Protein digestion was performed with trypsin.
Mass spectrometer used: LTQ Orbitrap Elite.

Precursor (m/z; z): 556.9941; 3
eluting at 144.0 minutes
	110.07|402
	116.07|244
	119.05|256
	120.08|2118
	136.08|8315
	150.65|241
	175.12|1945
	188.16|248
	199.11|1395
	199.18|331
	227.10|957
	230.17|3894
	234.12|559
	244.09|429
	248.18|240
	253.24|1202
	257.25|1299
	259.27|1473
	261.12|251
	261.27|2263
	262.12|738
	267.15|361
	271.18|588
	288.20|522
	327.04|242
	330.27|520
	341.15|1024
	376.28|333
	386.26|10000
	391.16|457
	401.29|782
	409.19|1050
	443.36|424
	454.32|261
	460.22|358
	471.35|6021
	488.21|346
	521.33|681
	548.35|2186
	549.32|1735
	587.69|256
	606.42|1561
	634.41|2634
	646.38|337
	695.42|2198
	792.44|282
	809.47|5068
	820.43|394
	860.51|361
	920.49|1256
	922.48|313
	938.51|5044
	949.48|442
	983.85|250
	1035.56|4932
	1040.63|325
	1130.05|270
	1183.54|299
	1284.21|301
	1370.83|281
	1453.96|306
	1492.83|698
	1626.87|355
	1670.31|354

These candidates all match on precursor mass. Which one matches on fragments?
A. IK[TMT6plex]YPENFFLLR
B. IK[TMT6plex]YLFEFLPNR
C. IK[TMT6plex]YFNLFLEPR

Result: A, IK[TMT6plex]YPENFFLLR. The counts of b and y ions that match are 11 for A, 6 for B and 4 for C.

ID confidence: 0.99
Peaks accounted for:
imm Y: 136.08
b2: 471.35
y6: 809.47
y7: 938.51
y8: 1035.56
intact tag: 230.17
b3: 634.41
y5: 695.42
y4: 548.35
imm F: 120.08
y1: 175.12
a3: 606.42
internal PE-CO: 199.11
y7-H2O: 920.49
internal NFF: 409.19
internal PEN: 341.15
internal PE: 227.10
y3: 401.29
internal NF: 262.12
internal K[TMT6plex]Y: 521.33
y2-NH3: 271.18
internal NF-CO: 234.12
y2: 288.20
internal ENF: 391.16
internal EN: 244.09
a2: 443.36
b5: 860.51
internal PENF: 488.21
y6-NH3: 792.44
b2-NH3: 454.32
internal YP: 261.12